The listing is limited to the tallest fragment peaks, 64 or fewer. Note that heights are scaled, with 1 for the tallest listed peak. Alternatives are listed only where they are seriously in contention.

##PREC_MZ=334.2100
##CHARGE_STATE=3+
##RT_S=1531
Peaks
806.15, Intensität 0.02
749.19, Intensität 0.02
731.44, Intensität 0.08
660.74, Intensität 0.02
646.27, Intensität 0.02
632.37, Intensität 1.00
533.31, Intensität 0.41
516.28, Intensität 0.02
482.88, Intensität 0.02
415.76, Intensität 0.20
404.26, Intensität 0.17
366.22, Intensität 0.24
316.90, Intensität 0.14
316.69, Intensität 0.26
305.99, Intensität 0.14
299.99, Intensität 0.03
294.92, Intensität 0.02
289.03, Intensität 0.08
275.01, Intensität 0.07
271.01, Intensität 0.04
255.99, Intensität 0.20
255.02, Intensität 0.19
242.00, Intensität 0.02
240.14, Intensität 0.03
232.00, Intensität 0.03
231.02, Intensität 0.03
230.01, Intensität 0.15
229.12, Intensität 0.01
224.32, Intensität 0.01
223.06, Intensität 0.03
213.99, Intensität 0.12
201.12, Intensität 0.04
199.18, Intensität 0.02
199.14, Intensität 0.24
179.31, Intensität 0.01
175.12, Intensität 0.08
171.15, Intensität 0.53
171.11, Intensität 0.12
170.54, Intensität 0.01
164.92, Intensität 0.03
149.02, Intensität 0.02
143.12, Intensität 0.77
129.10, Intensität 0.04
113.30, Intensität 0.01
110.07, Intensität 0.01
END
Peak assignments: 632.37 is y5, 143.12 is a2, 171.15 is int(VV-CO), 533.31 is y4, 316.69 is y5^2, 366.22 is y6^2, 199.14 is int(VV), 415.76 is y7^2, 404.26 is y3, 171.11 is b2, 175.12 is y1, 731.44 is y6, 201.12 is int(VE-CO), 516.28 is y4-NH3, 229.12 is int(VE)
Leading candidate: GIVVVEKTR [99%]
Modified residues: none
Chemical formula: C44H81N13O13
Mass error: +0.5 ppm
Explained intensity: 73%
Protein match: Fanconi anemia core complex-associated protein 24 (FAAP24, Q9BTP7)
Precursor neutral mass: 999.608 Da
Order taken from the database: G1-I2, K7-T8

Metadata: Source species: Homo sapiens. Digestion protease: trypsin. MS2 fragmentation method: HCD.